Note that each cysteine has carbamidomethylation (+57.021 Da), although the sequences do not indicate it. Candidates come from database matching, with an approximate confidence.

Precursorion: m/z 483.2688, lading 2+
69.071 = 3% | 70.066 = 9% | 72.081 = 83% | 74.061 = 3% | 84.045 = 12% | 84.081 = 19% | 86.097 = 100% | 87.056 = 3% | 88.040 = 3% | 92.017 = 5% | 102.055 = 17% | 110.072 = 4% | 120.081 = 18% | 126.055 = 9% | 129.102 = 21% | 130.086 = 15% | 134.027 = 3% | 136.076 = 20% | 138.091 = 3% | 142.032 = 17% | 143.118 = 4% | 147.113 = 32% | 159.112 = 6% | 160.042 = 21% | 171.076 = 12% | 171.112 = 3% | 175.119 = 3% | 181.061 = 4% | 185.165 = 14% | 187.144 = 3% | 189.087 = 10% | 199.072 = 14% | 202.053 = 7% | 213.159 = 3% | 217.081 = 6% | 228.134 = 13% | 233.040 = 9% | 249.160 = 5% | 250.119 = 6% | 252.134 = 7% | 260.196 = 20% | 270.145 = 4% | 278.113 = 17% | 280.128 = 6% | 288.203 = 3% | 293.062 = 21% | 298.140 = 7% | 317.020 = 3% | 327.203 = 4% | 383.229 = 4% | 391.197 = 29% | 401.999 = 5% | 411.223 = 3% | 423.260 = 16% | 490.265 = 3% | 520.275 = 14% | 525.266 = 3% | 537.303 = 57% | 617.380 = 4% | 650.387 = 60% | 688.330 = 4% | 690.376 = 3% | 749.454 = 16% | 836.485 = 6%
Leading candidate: ESVINYIK, 0.99
Modifications: none
Molecular formula: C44H72N10O14
Theoretical neutral mass: 964.5229 Da
Precursor error: +0.1 ppm
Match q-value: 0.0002
Observed mass: 964.523 Da
Peak identities: 72.081 imm V | 84.045 imm E-H2O | 84.081 imm K-NH3 | 86.097 imm L/I | 87.056 imm N | 102.055 a1 | 129.102 y1-H2O | 130.086 y1-NH3 | 136.076 imm Y | 147.113 y1 | 185.165 VI-CO internal | 189.087 a2 | 199.072 b2-H2O | 213.159 VI internal | 217.081 b2 | 228.134 IN internal | 250.119 NY-CO internal | 260.196 y2 | 278.113 NY internal | 298.140 b3-H2O | 327.203 VIN internal | 391.197 INY internal | 411.223 b4-H2O | 423.260 y3 | 490.265 VINY internal | 520.275 y4-NH3 | 525.266 b5-H2O | 537.303 y4 | 650.387 y5 | 688.330 b6-H2O | 749.454 y6 | 836.485 y7

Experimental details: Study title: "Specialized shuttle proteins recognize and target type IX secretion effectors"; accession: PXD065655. Sample from Flavobacterium johnsoniae. The digesting enzyme was trypsin. These spectra were measured on Q Exactive Plus. The software merged each recognised isotope cluster into one peak at charge 1.